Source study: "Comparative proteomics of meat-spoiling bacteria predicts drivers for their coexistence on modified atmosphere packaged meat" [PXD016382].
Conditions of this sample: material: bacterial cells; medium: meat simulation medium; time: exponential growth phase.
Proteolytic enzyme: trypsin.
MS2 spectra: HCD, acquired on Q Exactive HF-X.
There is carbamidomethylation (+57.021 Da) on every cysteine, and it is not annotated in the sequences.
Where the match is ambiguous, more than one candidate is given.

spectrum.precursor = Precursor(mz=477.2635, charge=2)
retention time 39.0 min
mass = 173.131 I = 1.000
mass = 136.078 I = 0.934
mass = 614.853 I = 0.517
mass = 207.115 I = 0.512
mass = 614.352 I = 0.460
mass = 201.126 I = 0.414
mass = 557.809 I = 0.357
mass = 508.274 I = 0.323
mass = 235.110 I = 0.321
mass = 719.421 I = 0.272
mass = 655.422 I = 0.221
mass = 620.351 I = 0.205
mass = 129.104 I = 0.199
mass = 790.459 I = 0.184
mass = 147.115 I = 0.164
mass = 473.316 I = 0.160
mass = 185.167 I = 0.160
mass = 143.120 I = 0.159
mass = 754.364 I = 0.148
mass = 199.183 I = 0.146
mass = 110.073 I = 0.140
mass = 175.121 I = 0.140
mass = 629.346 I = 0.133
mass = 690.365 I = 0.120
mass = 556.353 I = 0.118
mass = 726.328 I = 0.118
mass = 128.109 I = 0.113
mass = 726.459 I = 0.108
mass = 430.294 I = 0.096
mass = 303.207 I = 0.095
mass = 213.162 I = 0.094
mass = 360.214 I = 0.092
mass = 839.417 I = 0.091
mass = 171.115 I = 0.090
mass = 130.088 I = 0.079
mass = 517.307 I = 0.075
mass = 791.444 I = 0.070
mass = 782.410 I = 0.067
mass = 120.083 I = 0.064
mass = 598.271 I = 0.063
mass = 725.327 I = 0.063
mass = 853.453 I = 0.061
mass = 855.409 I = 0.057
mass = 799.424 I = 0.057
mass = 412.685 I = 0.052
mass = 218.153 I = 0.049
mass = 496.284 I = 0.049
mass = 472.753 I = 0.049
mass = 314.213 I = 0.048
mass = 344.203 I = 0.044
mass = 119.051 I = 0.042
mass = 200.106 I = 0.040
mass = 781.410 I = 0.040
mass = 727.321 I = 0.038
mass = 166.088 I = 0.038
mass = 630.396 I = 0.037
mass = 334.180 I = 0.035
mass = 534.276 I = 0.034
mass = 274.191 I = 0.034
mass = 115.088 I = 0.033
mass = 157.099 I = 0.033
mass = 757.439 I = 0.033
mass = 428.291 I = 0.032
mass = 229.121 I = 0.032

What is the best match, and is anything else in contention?
YAVM[Oxidation]GIGVK
Probability correct: 0.90

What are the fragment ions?
  129.104 y_1-H2O
  130.088 y_1-NH3
  136.078 imm(Y)
  147.115 y_1
  207.115 a_2
  235.110 b_2
  303.207 y_3
  334.180 b_3
  360.214 y_7++
  473.316 y_5
  556.353 y_6-CH4SO
  620.351 y_6
  655.422 y_7-CH4SO
  719.421 y_7
  726.459 y_8-CH4SO
  790.459 y_8

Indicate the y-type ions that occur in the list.
y1, y3, y5, y6, y7 and y8.

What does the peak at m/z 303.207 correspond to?
m/z 303.207, ion y_3, the last 3 residues (GVK), charge 1+.

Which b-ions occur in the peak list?
b2 and b3.

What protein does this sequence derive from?
Choloylglycine hydrolase family protein (RAK27_09090, A0AAW9K201, Carnobacterium maltaromaticum), residues 50 to 58.